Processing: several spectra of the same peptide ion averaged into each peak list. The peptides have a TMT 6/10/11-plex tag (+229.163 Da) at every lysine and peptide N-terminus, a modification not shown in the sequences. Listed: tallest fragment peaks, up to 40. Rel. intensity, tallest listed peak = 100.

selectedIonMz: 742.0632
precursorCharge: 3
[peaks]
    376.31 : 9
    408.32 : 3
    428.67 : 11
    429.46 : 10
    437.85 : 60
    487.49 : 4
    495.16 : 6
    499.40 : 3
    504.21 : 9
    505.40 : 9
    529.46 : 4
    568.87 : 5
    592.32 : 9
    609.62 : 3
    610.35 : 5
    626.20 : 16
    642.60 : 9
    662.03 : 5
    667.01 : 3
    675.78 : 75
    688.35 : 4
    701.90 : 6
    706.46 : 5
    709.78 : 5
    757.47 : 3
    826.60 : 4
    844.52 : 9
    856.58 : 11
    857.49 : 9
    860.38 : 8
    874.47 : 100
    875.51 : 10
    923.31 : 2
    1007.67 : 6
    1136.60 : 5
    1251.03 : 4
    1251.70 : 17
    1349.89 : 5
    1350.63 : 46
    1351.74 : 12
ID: VVTIDSYEDVPANSEK (confidence 99%)
Modified residues: only the fixed ones
Elemental formula: C92[13C]8H160N20[15N]2O34
Calculated mass: 2223.1676 Da
Backbone bonds with an ion: 12 of 15
Residues the ladder does not order: V1-T3, P11-A12
Identified fragments: y1 = 376.31 | y6++ = 437.85 | y2 = 505.40 | b3 = 529.46 | b8++ = 568.87 | y3 = 592.32 | y9++ = 609.62 | b9++ = 626.20 | b4 = 642.60 | b10-H2O++ = 667.01 | b10++ = 675.78 | y4-H2O = 688.35 | y4 = 706.46 | b5 = 757.47 | b6-H2O = 826.60 | b6 = 844.52 | y6-H2O = 856.58 | b14++ = 860.38 | y6 = 874.47 | y6 isotope = 875.51 | b7 = 1007.67 | b8 = 1136.60 | b9 = 1251.70 | b10 = 1350.63 | b10 isotope = 1351.74

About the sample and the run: Source species: Zea mays. Fragmentation technique: CID. Fragments were measured at unit resolution, so match them within 0.5 m/z.